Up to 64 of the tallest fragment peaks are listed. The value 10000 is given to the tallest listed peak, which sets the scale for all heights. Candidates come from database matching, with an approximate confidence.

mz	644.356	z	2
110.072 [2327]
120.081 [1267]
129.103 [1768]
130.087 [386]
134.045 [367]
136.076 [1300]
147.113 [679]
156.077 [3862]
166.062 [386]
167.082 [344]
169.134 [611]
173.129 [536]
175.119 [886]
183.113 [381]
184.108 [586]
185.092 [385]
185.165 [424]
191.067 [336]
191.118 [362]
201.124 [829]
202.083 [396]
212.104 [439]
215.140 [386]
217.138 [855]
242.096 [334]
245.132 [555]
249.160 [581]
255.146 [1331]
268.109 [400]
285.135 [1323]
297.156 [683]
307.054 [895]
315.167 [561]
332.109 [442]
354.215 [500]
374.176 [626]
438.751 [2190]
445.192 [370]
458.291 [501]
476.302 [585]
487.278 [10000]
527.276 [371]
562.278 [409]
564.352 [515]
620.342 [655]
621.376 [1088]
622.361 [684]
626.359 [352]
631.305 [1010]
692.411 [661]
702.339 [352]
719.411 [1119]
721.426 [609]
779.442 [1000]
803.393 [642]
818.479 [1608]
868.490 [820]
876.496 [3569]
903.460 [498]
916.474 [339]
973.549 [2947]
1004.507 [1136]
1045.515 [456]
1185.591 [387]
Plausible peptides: {"LSNPPSAGPIVVH": 0.99}
Modifications: none | Calculated monoisotopic mass: 1286.6983 Da | Share of listed intensity explained: 56% | Cleavages seen: 10 of 12 | Protein match: Receptor-type tyrosine-protein phosphatase kappa (PTPRK, Q15262) | Location: 1069-1081 | Species: Homo sapiens | Neutral mass: 1286.697 Da | Residues whose order the peaks leave open: L1-S2, P9-I10
Assignments:
m/z 156.08: y1
m/z 255.15: y2
m/z 354.22: y3
m/z 564.35: y5
m/z 621.38: y6
m/z 692.41: y7
m/z 779.44: y8
m/z 876.50: y9
m/z 438.75: y9²⁺
m/z 973.55: y10
m/z 487.28: y10²⁺
m/z 201.12: b2
m/z 315.17: b3
m/z 183.11: b2-H2O
m/z 297.16: b3-H2O
m/z 173.13: a2
m/z 167.08: int(PS-H2O)
m/z 184.11: int(NP-CO)
m/z 185.09: int(PS)
m/z 202.08: int(SN)
m/z 212.10: int(NP)
m/z 110.07: imm H

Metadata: The sample was sourced from Homo sapiens. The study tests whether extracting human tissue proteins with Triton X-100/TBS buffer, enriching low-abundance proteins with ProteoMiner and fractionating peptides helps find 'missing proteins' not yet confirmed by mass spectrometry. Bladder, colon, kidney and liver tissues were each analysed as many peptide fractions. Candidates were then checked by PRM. Experimental condition: material: bladder tissue; method: LC-MS/MS, Q Exactive HF. Fragmentation used: HCD.